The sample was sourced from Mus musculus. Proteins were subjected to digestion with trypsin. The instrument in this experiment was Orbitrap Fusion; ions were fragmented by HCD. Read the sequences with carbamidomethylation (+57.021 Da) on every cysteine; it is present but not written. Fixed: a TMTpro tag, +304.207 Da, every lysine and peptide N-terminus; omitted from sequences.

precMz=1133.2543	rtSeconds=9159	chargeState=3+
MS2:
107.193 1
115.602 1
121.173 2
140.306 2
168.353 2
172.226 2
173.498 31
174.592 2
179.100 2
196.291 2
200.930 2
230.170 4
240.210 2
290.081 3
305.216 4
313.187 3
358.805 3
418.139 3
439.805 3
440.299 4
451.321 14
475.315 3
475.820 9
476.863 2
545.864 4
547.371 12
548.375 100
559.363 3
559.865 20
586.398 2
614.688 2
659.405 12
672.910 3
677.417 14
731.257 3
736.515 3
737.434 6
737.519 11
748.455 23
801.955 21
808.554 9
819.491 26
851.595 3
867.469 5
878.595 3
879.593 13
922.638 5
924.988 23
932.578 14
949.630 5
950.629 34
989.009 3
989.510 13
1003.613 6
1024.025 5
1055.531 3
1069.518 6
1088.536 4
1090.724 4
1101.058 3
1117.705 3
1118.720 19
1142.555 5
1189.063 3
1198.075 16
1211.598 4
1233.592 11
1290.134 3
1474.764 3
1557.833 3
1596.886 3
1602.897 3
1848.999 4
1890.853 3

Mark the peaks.
y1 +K at 451.32, y2 +P at 548.38, y3 +E at 677.42, y4 +A at 748.46, y5 +A at 819.49, y6 +L at 932.58, y7 +A at 1003.61, b1 +K at 737.52, b2 +A at 808.55, b3 +A at 879.59, b3++ at 440.30, b4 +A at 950.63, b4++ at 475.82, b6 +PA at 1118.72, b6++ at 559.87, b8++ +PE at 672.91, b9++ +E at 737.43, b10 +E at 1602.90, b10++ at 801.96, b11++ +M at 867.47, b12++ +D at 924.99, b13++ +E at 989.51, b14++ +C at 1069.52, b16++ +EQ at 1198.08, b17++ +A at 1233.59, b18++ +L at 1290.13, y3-H2O at 659.41, b16-H2O++ at 1189.06, a3 at 851.60, a4 at 922.64, a6 at 1090.72, int EC at 290.08, int QAL at 313.19, int CEQ at 418.14, int PEEEMD at 731.26, whole tag at 305.22

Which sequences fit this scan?
KAAAPAPEEEMDECEQALAAEPK - 99%

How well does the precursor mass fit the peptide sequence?
With a calculated m/z of 1133.2527, the error comes to +1.4 ppm.

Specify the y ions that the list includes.
y1, y2, y3, y4, y5, y6 and y7.

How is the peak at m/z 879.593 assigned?
The signal at m/z 879.593 is annotated b3: the first 3 residues (KAA), charge 1+.